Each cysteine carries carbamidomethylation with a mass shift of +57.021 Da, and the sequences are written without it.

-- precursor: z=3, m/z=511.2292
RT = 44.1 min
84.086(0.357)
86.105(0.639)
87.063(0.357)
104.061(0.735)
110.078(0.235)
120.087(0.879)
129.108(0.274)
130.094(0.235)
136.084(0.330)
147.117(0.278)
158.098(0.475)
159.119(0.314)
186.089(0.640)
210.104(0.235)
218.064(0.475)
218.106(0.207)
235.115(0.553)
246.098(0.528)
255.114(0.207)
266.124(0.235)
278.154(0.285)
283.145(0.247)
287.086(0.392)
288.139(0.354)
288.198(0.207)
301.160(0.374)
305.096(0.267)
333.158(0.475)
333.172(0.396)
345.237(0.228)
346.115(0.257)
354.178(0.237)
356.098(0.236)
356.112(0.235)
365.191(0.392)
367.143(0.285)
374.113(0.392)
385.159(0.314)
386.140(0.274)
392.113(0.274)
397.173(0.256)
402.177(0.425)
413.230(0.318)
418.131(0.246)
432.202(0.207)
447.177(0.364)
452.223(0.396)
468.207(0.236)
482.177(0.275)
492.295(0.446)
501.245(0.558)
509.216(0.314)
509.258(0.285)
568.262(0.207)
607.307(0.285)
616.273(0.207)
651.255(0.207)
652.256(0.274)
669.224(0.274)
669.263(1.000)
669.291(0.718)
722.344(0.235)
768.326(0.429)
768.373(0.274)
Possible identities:
  NAFSVNMVCGSSMK (confident, 99%)
PTMs: only the fixed ones
Molecular formula: C62H102N18O21S3
Monoisotopic mass: 1530.6629 Da
Error: +1.9 ppm
Stretches of unproven order: N1-A2, S4-M7
What each peak is:
84.086(0.357) "n/a"
86.105(0.639) "n/a"
87.063(0.357) "n/a"
104.061(0.735) "n/a"
110.078(0.235) "n/a"
120.087(0.879) "n/a"
129.108(0.274) "n/a"
130.094(0.235) "n/a"
136.084(0.330) "n/a"
147.117(0.278) "y1+"
158.098(0.475) "a2+"
159.119(0.314) "n/a"
186.089(0.640) "b2+"
210.104(0.235) "n/a"
218.064(0.475) "n/a"
218.106(0.207) "y4-NH3++"
235.115(0.553) "n/a"
246.098(0.528) "n/a"
255.114(0.207) "y5++"
266.124(0.235) "n/a"
278.154(0.285) "y2+"
283.145(0.247) "n/a"
287.086(0.392) "int(CGS-H2O)"
288.139(0.354) "n/a"
288.198(0.207) "n/a"
301.160(0.374) "n/a"
305.096(0.267) "int(CGS)"
333.158(0.475) "b3+"
333.172(0.396) "n/a"
345.237(0.228) "n/a"
346.115(0.257) "n/a"
354.178(0.237) "n/a"
356.098(0.236) "n/a"
356.112(0.235) "n/a"
365.191(0.392) "y3+"
367.143(0.285) "n/a"
374.113(0.392) "n/a"
385.159(0.314) "n/a"
386.140(0.274) "n/a"
392.113(0.274) "n/a"
397.173(0.256) "n/a"
402.177(0.425) "b4-H2O+"
413.230(0.318) "n/a"
418.131(0.246) "n/a"
432.202(0.207) "int(SVNM)"
447.177(0.364) "n/a"
452.223(0.396) "y4+"
468.207(0.236) "n/a"
482.177(0.275) "n/a"
492.295(0.446) "n/a"
501.245(0.558) "b5-H2O+"
509.216(0.314) "n/a"
509.258(0.285) "y5+"
568.262(0.207) "n/a"
607.307(0.285) "n/a"
616.273(0.207) "b6-NH3+"
651.255(0.207) "y6-H2O+"
652.256(0.274) "y6-NH3+"
669.224(0.274) "n/a"
669.263(1.000) "y6+"
669.291(0.718) "n/a"
722.344(0.235) "n/a"
768.326(0.429) "y7+"
768.373(0.274) "n/a"

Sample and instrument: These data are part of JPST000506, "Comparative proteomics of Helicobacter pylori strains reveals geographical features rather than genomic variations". Sample conditions: organism: Helicobacter pylori. Digest: trypsin.